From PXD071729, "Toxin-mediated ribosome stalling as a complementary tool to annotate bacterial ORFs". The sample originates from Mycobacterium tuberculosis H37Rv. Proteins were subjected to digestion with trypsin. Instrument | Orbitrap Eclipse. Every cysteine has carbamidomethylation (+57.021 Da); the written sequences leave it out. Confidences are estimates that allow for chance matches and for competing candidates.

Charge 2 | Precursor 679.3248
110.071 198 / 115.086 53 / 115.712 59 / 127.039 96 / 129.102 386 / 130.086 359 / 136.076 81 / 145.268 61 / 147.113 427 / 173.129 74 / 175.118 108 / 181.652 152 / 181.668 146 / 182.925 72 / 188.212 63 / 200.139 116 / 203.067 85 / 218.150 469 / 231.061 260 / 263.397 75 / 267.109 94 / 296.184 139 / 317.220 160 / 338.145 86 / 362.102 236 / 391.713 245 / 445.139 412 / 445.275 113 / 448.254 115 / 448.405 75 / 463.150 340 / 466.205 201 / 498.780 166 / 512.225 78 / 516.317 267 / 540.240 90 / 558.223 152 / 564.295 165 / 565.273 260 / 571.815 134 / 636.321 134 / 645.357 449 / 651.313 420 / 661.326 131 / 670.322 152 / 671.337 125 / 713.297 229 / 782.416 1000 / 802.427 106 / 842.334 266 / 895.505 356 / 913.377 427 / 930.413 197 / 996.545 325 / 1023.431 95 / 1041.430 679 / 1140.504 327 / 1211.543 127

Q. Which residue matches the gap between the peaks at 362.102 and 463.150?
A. Gap of 101.048 observed, consistent with residue mass 101.048 for threonine (T).

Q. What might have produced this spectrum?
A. DDMTLHEAQVAK [99%]

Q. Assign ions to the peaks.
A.
110.071: immonium H
129.102: y1-H2O
130.086: y1-NH3
147.113: y1
200.139: y2-H2O
203.067: a2
218.150: y2
231.061: b2
267.109: internal-HE
317.220: y3
338.145: internal-HEA
362.102: b3
391.713: y7++
445.139: b4-H2O
445.275: y4
448.254: y8++
463.150: b4
466.205: internal-HEAQ
498.780: y9++
516.317: y5
558.223: b5-H2O
564.295: y10++
645.357: y6
670.322: p-H2O++
713.297: b6
782.416: y7
842.334: b7
895.505: y8
913.377: b8
996.545: y9
1023.431: b9-H2O
1041.430: b9
1140.504: b10
1211.543: b11